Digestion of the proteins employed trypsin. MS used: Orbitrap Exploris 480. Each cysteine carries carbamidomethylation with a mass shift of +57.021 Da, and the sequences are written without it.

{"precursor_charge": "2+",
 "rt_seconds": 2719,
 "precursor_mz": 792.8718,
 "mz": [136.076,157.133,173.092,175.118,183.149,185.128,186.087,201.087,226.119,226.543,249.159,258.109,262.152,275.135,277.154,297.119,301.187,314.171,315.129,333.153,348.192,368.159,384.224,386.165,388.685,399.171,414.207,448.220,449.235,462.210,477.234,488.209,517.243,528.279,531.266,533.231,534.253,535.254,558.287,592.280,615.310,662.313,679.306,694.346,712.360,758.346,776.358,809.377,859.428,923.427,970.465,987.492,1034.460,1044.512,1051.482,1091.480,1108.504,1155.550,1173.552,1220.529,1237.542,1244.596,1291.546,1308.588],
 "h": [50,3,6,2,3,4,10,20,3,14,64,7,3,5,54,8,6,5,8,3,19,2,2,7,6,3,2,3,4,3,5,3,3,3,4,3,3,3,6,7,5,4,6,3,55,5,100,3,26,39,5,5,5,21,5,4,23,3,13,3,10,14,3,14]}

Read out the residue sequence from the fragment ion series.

The uncharged mass of the precursor at m/z 792.8718 (2+) is 1583.729 Da.

The y series is read from the C-terminus and starts from water plus a proton (19.018):
y ion 301.187: +282.169 = a gap (residues unknown)
y ion 448.220: +147.033 = M(+15.99)
y ion 535.254: +87.034 = S
y ion 592.280: +57.026 = G
y ion 679.306: +87.026 = S
y ion 776.358: +97.052 = P
y ion 923.427: +147.069 = F
y ion 1051.482: +128.055 = Q
y ion 1108.504: +57.022 = G
y ion 1237.542: +129.038 = E
y ion 1308.588: +71.046 = A
From the final y ion to the whole peptide (MH+): 276.15 = a gap consistent with L/I + Y

b-ion ladder, read starting at the N-terminus, from a single proton (1.007):
b2 277.154: +276.147 = a gap consistent with L/I + Y
b3 348.192: +71.038 = A
b4 477.234: +129.042 = E
b5 534.253: +57.019 = G
b6 662.313: +128.060 = Q
b7 809.377: +147.064 = F

Result: (276.147 Da)AEGQFPSGSM(ox)(282.169 Da), incomplete where a mass is shown.

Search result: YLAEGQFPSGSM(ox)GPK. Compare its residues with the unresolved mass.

- YL: calculated 276.147, observed 276.147
- GPK: calculated 282.169, observed 282.169
Calculated mass 1583.729 Da; observed 1583.729 Da.

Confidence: 99%
Peak assignments:
301.187,y3
448.220,y4
535.254,y5
592.280,y6
679.306,y7
776.358,y8
388.685,y8++
923.427,y9
462.210,y9++
1051.482,y10
1108.504,y11
1237.542,y12
1308.588,y13
277.154,b2
348.192,b3
477.234,b4
534.253,b5
662.313,b6
809.377,b7
384.224,y4-CH4SO
517.243,y5-H2O
528.279,y6-CH4SO
615.310,y7-CH4SO
712.360,y8-CH4SO
758.346,y8-H2O
859.428,y9-CH4SO
987.492,y10-CH4SO
1034.460,y10-NH3
1044.512,y11-CH4SO
1091.480,y11-NH3
1173.552,y12-CH4SO
1220.529,y12-NH3
1291.546,y13-NH3
249.159,a2
449.235,a4
157.133,int(LA-CO)
173.092,int(AE-CO)
185.128,int(LA)
186.087,int(GQ)
201.087,int(AE)
258.109,int(AEG)
297.119,int(EGQ-H2O)
314.171,int(LAE)
315.129,int(EGQ)
333.153,int(GQF)
386.165,int(AEGQ)
136.076,Imm-Y